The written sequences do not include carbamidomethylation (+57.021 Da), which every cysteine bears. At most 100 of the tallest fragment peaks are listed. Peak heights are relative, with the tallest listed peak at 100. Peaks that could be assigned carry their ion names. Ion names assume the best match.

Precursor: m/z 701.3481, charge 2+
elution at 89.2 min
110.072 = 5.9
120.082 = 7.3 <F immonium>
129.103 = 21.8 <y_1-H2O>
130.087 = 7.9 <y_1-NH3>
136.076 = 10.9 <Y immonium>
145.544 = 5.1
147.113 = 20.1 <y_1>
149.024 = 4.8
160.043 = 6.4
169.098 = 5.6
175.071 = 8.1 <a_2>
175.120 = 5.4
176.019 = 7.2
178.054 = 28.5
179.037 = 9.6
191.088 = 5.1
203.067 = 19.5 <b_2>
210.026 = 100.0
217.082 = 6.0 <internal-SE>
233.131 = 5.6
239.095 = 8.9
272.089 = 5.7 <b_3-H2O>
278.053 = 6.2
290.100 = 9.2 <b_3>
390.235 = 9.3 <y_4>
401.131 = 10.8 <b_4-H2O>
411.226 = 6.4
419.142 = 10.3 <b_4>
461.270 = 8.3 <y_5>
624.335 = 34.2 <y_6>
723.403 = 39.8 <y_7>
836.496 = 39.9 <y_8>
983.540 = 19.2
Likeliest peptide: SDSEFIVYASGVK - 0.99
Modified residues: none
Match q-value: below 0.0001
Observed mass: 1400.682 Da

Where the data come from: The protease used was trypsin. Spectrometer: Q Exactive.